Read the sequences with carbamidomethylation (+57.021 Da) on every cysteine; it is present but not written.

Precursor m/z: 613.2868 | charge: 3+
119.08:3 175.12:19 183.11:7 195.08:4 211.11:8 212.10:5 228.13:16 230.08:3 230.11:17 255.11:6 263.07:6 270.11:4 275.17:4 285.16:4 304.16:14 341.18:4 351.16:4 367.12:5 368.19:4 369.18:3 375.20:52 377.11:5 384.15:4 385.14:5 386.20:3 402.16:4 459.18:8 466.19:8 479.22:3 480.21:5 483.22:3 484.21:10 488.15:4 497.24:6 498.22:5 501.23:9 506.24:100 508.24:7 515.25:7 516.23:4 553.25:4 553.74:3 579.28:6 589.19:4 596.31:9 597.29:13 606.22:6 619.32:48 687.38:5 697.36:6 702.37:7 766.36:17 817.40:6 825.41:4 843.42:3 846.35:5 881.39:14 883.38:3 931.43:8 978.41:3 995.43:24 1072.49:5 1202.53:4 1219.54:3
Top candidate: INGTEVTQNDM[Oxidation]IMAER
Probability correct: 99%
Mods: oxidation on M11
Formula: C73H124N22O29S2
Explained intensity: 75%
From protein: Leucine-rich repeat-containing protein 49 (LRRC49, Q8IUZ0)
Protein positions: 527-542
Taxon: Homo sapiens
Assignments: 506.24: y4 | 375.20: y3 | 619.32: y5 | 995.43: y8 | 175.12: y1 | 766.36: y6 | 230.11: int(TQ) | 228.13: b2 | 304.16: y2 | 881.39: y7 | 597.29: b6-NH3 | 596.31: b6-H2O | 459.18: int(TQND) | 931.43: y8-CH4SO | 211.11: b2-NH3 | 515.25: b5 | 697.36: b7-H2O | 263.07: int(DM[Oxidation]) | 497.24: b5-H2O | 212.10: int(TQ-H2O) | 498.22: y8++ | 377.11: int(NDM[Oxidation]) | 1072.49: b10 | 402.16: int(NGTE) | 553.25: y9-H2O++ | 825.41: b8-H2O | 368.19: b4-H2O | 285.16: b3 | 978.41: y8-NH3 | 843.42: b8 | 230.08: int(ND) | 369.18: b4-NH3 | 1219.54: b11 | 386.20: b4

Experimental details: The material is from Homo sapiens. Digested with trypsin. Spectra were acquired by HCD fragmentation.